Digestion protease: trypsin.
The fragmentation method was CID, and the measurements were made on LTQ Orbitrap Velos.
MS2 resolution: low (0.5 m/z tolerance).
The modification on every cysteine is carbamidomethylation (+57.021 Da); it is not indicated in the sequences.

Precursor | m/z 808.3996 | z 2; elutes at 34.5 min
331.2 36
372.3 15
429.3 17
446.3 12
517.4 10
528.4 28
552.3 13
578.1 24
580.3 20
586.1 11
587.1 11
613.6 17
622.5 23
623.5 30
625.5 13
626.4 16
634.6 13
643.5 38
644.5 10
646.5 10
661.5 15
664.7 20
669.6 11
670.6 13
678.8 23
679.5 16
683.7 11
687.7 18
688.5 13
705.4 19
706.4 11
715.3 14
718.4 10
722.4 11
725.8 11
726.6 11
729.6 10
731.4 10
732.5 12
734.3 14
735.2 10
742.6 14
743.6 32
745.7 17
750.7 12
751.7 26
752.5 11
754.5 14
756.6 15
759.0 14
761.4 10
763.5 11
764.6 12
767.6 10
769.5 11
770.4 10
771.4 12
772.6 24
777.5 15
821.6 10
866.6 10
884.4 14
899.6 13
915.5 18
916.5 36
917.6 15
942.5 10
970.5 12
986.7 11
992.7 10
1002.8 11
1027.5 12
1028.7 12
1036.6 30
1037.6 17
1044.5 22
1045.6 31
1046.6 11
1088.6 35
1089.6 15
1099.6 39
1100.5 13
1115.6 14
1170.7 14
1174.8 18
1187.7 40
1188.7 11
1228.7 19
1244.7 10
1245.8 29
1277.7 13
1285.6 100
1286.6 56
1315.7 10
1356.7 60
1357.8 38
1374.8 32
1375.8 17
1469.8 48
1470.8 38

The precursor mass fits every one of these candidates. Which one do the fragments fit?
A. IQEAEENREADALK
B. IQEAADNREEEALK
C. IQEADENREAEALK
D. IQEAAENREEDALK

IQEAEENREADALK, option A. The b and y ion matches total 22 for A, 17 for B, 13 for C and 18 for D.

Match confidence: 99%
Peak assignments:
| m/z | ion |
|---|---|
| 331.2 | y_3 |
| 429.3 | y_4-NH3 |
| 446.3 | y_4 |
| 517.4 | y_5 |
| 623.5 | y_11(2+) |
| 643.5 | b_11(2+) |
| 646.5 | y_6 |
| 916.5 | y_8 |
| 917.6 | y_8 isotope |
| 970.5 | b_8 |
| 1045.6 | y_9 |
| 1046.6 | y_9 isotope |
| 1099.6 | b_9 |
| 1100.5 | b_9 isotope |
| 1170.7 | b_10 |
| 1174.8 | y_10 |
| 1245.8 | y_11 |
| 1285.6 | b_11 |
| 1286.6 | b_11 isotope |
| 1356.7 | b_12 |
| 1357.8 | b_12 isotope |
| 1374.8 | y_12 |
| 1375.8 | y_12 isotope |
| 1469.8 | b_13 |
| 1470.8 | b_13 isotope |